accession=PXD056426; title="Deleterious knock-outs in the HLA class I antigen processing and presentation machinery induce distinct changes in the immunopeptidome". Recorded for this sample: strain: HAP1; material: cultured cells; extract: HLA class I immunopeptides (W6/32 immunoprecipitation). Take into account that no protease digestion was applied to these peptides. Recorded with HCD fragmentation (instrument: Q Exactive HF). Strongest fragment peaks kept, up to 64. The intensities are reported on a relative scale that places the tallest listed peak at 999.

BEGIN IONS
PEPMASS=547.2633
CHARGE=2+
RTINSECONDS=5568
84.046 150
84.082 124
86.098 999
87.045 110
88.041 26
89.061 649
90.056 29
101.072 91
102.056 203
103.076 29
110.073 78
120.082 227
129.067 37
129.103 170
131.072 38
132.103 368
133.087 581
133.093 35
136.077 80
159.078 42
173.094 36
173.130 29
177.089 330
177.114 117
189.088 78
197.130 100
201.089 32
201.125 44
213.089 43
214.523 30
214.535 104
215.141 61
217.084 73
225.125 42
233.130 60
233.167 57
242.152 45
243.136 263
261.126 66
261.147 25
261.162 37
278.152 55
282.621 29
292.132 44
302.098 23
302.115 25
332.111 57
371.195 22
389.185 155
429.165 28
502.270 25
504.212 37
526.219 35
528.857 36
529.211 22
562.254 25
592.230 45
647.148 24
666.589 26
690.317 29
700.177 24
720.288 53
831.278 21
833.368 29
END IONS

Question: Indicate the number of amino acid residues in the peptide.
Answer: The peptide is 9 residues long.

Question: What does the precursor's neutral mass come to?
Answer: Subtract 1.00728 from the m/z and multiply the result by 2: 1092.512 Da.

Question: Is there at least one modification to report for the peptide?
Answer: No.

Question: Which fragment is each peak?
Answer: 132.103 (y1); 261.147 (y2); 217.084 (b2); 332.111 (b3); 429.165 (b4); 592.230 (b5); 720.288 (b6); 833.368 (b7); 243.136 (y2-H2O); 189.088 (a2); 371.195 (int QLE); 389.185 (int PYQ); 502.270 (int PYQL); 504.212 (int DPYQ); 84.046 (imm E-H2O); 86.098 (imm L/I); 88.041 (imm D); 101.072 (imm Q); 102.056 (imm E); 136.077 (imm Y)

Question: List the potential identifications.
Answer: SEDPYQLEL
Estimated probability: 99%
Other candidates: none close